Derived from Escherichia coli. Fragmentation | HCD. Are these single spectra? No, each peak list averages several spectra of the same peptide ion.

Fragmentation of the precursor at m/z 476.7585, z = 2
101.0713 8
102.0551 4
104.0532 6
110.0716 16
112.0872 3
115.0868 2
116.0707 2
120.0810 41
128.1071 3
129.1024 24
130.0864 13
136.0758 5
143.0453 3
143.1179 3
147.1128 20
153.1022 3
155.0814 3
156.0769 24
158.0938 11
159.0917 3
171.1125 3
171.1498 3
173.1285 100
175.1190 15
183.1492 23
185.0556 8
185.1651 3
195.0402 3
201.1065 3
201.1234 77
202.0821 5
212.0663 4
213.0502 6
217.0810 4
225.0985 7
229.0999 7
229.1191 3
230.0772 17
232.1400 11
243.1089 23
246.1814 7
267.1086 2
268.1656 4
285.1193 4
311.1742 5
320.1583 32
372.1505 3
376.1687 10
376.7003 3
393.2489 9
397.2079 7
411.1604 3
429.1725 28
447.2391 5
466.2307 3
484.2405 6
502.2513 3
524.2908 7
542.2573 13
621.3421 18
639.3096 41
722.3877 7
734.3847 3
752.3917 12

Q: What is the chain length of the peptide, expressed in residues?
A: It has 9 residues.

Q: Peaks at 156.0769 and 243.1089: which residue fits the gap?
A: A difference of 87.0320 is observed; it matches serine (S), residue mass 87.0320.

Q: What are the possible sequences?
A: {"TVLPIGESH": "99%"}

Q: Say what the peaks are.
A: E immonium 102.0551, H immonium 110.0716, internal-IG-CO 143.1179, y1 156.0769, internal-IG 171.1125, a2 173.1285, b2 201.1234, internal-ES 217.0810, y2-H2O 225.0985, y2 243.1089, internal-PIG 268.1656, y6²⁺ 320.1583, y3 372.1505, y7²⁺ 376.7003, b4-H2O 393.2489, internal-PIGE 397.2079, y4-H2O 411.1604, y4 429.1725, internal-PIGES 484.2405, y5 542.2573, y6 639.3096, y7-H2O 734.3847, y7 752.3917

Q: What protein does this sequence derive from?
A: Succinate-acetate/proton symporter SatP (satP, P0AC98), residues 180 to 188.

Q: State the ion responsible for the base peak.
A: The peak at m/z 173.1285 belongs to a2, i.e. the first 2 residues (TV), charge 1+, minus CO.

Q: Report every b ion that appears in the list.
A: b2.

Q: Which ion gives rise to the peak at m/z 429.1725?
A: Peak m/z 429.1725 -> y4: the last 4 residues (GESH), charge 1+.